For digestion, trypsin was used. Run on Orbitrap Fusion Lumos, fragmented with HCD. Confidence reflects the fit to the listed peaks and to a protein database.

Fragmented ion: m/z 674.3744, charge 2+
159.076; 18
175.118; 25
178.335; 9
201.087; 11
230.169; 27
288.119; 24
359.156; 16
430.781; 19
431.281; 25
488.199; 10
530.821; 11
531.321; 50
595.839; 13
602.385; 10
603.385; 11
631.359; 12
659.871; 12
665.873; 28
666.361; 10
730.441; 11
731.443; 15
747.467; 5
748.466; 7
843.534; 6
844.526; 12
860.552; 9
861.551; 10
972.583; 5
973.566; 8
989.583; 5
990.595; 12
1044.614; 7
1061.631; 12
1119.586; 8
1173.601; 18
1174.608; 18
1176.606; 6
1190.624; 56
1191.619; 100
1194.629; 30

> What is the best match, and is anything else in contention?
{"SAEAELQSK(+229.16)R": "99%"}

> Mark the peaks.
230.169 = intact tag | 175.118 = y1 | 288.119 = b3 | 430.781 = y5++ | 159.076 = b2 | 359.156 = b4 | 530.821 = y7++ | 730.441 = y4-NH3 | 602.385 = y3-NH3 | 488.199 = b5 | 860.552 = y5 | 843.534 = y5-NH3 | 747.467 = y4 | 989.583 = y6